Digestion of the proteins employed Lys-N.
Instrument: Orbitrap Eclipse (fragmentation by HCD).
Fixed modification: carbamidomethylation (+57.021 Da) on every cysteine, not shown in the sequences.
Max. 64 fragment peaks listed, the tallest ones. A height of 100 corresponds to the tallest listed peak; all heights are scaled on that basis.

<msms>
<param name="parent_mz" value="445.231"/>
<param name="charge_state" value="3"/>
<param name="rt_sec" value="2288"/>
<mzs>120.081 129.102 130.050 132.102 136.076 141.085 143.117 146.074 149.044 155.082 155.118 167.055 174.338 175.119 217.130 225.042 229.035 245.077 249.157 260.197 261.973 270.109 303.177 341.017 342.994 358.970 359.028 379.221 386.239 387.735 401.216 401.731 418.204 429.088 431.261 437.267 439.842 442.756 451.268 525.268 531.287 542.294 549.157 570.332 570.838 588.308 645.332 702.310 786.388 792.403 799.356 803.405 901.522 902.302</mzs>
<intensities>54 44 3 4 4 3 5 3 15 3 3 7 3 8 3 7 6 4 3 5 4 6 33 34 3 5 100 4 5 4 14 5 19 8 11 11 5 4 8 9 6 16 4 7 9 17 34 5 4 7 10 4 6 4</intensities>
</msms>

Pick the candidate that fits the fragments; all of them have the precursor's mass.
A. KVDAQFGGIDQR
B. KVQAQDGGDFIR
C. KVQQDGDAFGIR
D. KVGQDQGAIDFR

Option A: KVDAQFGGIDQR.

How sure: confident
Identified fragments: y1+ at 175.119 | y2+ at 303.177 | y3+ at 418.204 | y4+ at 531.287 | y5+ at 588.308 | y6+ at 645.332 | y7+ at 792.403 | b5+ at 542.294 | b8+ at 803.405 | b5-NH3+ at 525.268 | Imm-F at 120.081